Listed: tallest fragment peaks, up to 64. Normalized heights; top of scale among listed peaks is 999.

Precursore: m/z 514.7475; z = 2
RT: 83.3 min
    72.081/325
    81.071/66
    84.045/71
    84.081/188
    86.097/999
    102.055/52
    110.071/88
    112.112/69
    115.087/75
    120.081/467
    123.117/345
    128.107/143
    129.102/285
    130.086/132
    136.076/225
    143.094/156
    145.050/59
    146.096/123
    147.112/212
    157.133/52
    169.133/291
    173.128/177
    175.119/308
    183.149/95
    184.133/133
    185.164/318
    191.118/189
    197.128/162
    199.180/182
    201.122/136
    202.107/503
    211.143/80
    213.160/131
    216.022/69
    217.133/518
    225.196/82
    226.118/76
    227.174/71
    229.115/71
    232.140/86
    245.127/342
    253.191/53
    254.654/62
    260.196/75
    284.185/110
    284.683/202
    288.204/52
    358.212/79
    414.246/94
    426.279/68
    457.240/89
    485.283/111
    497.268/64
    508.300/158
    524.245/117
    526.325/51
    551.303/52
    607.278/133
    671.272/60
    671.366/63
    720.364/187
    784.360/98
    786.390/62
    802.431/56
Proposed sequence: [Delta:H(2)C(2)]-FALM[Oxidation]YEGR - low
Annotation: 175.119 y1, 232.140 y2, 524.245 y4, 671.272 y5, 784.360 y6, 245.127 b2, 358.212 b3, 607.278 y5-CH4SO, 720.364 y6-CH4SO, 146.096 a1, 217.133 a2, 84.045 imm E-H2O, 86.097 imm L/I, 102.055 imm E, 120.081 imm F, 136.076 imm Y

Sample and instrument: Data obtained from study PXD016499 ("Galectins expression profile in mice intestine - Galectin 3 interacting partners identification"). Species sampled: Mus musculus. Experimental condition: strain: C57BL/6; material: jejunum enterocytes. Cleavage enzyme: trypsin. The data were collected using HCD fragmentation.